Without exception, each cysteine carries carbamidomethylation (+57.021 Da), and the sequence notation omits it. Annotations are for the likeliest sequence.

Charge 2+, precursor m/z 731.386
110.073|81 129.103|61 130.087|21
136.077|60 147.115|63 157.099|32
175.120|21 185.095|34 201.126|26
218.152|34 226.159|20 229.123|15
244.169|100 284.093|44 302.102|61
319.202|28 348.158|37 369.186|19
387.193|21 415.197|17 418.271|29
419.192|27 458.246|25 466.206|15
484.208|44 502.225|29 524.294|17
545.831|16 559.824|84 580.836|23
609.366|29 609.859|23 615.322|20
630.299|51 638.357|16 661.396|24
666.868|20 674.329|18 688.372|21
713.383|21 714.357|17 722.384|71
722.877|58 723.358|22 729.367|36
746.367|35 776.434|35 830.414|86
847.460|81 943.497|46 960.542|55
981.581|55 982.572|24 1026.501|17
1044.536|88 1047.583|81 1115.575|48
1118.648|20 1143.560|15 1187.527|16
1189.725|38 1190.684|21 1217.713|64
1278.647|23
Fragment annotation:
- 129.10: y1-H2O+
- 130.09: y1-NH3+
- 147.12: y1+
- 201.13: y2-NH3+
- 218.15: y2+
- 284.09: b3-H2O+
- 302.10: b3+
- 319.20: y3+
- 387.19: int(SLAD)
- 418.27: y4+
- 484.21: b5-H2O+
- 502.23: b5+
- 524.29: y10++
- 580.84: y11++
- 661.40: y6+
- 666.87: y13++
- 722.38: p-H2O++
- 722.88: p-NH3++
- 847.46: y8+
- 960.54: y9+
- 1047.58: y10+
- 1115.58: a11+
- 1143.56: b11+
Plausible peptides:
* EGDLSLADKDVTAK | 0.99
Elemental formula: C61H104N16O25
Intensity explained: 40%
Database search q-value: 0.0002
Taxon: Homo sapiens
Order taken from the database: G2-D3, A7-D8, K9-D10

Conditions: The specimen is from Homo sapiens. Conditions of this sample: strain: HK-2; material: cells. Cleaved with trypsin. Instrument: Q Exactive, HCD.